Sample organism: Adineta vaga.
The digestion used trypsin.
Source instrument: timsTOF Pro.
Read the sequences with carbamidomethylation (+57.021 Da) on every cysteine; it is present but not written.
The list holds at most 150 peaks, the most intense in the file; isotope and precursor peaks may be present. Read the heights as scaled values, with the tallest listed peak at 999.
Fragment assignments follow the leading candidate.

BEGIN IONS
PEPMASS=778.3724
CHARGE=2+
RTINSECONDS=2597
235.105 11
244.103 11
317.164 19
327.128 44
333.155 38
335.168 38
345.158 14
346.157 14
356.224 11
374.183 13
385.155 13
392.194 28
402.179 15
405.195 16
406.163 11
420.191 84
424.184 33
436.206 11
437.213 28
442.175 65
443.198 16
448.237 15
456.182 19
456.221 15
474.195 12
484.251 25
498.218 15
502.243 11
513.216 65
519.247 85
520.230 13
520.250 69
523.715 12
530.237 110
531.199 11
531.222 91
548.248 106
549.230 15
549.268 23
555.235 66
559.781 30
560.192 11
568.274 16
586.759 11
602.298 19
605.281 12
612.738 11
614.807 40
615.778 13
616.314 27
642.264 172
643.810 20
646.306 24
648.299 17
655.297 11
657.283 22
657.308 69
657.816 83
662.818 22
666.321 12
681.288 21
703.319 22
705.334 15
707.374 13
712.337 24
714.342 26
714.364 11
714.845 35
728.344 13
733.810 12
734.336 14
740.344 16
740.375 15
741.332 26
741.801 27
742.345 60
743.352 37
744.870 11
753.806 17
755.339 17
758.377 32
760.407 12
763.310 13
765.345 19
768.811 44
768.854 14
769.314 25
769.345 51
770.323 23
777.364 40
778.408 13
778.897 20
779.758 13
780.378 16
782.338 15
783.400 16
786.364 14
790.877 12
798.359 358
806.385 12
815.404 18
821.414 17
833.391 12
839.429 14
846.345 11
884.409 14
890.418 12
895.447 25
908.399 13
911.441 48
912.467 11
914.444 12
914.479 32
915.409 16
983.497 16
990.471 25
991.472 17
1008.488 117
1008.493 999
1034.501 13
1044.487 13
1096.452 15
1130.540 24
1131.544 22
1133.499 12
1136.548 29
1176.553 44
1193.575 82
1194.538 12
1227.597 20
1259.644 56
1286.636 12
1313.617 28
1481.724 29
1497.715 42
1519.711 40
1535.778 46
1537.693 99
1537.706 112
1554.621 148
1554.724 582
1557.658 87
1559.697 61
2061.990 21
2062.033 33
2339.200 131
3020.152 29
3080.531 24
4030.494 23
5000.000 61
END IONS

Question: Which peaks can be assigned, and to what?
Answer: internal FGQ (333.16) | b4-H2O (345.16) | a5 (392.19) | b5-H2O (402.18) | b5 (420.19) | y8^2 (456.22) | y3 (498.22) | a6 (520.25) | b6-H2O (530.24) | b6-NH3 (531.22) | b6 (548.25) | y4 (555.24) | y10-H2O^2 (559.78) | y5 (642.26) | y13-H2O^2 (705.33) | y13^2 (714.34) | y13^2 M+1 (714.85) | b8-H2O (740.38) | y6 (741.33) | b8 (758.38) | y7 (798.36) | b9 (815.40) | y8 (911.44) | b10 (914.48) | b11-H2O (983.50) | y9-H2O (990.47) | y9-H2O M+1 (991.47) | y9 (1008.49) | y10 (1136.55) | y11-NH3 (1176.55) | y11 (1193.58)

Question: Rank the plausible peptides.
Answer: GASFGQPIGVSGCYR (99%)
Probable co-eluting peptide: GPDGPPSLWQNEEK (2+), giving b4 (327.13) | y3 (405.20) | b5 (424.18) | y10 (1227.60)